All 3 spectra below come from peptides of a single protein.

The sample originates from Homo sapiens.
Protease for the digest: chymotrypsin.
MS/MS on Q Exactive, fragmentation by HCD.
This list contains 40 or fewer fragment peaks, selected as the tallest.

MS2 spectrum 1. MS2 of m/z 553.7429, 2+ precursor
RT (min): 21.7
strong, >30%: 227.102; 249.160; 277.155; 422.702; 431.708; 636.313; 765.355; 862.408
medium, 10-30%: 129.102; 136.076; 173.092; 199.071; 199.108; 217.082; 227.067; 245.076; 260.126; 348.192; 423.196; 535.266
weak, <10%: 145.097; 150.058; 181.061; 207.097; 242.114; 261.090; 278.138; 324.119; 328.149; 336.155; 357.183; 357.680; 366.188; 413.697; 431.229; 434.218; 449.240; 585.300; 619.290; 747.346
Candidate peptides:
1) EDPETTRQM [99%]
Identified fragments: 150.058 (y1), 199.108 (internal PE-CO), 217.082 (a2), 227.067 (b2-H2O), 227.102 (internal PE), 245.076 (b2), 261.090 (y2-NH3), 324.119 (b3-H2O), 328.149 (internal PET), 422.702 (y7-H2O++), 423.196 (y7-NH3++), 431.708 (y7++), 434.218 (y3), 535.266 (y4), 585.300 (internal PETTR), 619.290 (y5-NH3), 636.313 (y5), 747.346 (y6-H2O), 765.355 (y6), 862.408 (y7)

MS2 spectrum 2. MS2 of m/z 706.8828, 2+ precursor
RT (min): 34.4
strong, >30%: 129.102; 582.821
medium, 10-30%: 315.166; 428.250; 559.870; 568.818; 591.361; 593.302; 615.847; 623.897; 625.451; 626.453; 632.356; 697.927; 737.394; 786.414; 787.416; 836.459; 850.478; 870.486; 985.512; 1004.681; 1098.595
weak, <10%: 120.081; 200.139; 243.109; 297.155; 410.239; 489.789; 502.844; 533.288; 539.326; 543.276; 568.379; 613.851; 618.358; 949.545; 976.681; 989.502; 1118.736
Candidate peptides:
1) DAKIDSKLGHVVM [99%]
Identified fragments: 297.155 (b3-H2O), 315.166 (b3), 410.239 (b4-H2O), 428.250 (b4), 533.288 (b10++), 543.276 (b5), 582.821 (b11++), 613.851 (y11++), 632.356 (b12++), 870.486 (y8), 985.512 (y9), 1098.595 (y10)

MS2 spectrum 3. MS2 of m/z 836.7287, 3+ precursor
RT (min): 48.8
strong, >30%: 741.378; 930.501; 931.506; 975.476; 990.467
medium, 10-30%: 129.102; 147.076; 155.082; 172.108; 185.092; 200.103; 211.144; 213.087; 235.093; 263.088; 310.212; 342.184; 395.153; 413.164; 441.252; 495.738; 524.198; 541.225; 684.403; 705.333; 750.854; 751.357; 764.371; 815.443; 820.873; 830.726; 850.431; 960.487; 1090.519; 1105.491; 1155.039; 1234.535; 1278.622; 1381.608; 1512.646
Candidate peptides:
1) QAETEPIVKMFEDPETTRQMQ [99%]
Identified fragments: 147.076 (y1), 172.108 (a2), 185.092 (internal DP-CO), 200.103 (b2), 211.144 (internal PI), 213.087 (internal DP), 310.212 (internal PIV), 413.164 (b4-NH3), 495.738 (y8++), 541.225 (b5-H2O), 750.854 (b13-H2O++), 751.357 (b7-H2O), 764.371 (y6), 820.873 (y13++), 830.726 (precursor-H2O+++), 850.431 (b8-H2O), 975.476 (y16++), 990.467 (y8), 1090.519 (y18++), 1105.491 (y9), 1155.039 (y19++), 1234.535 (y10), 1381.608 (y11), 1512.646 (y12)

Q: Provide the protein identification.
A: Eukaryotic translation initiation factor 3 subunit E (EIF3E, P60228).

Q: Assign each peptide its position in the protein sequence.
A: QAETEPIVKMFEDPETTRQMQ (85-105), EDPETTRQM (96-104), DAKIDSKLGHVVM (381-393).

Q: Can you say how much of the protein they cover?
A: They cover 34 of 445 residues (8%).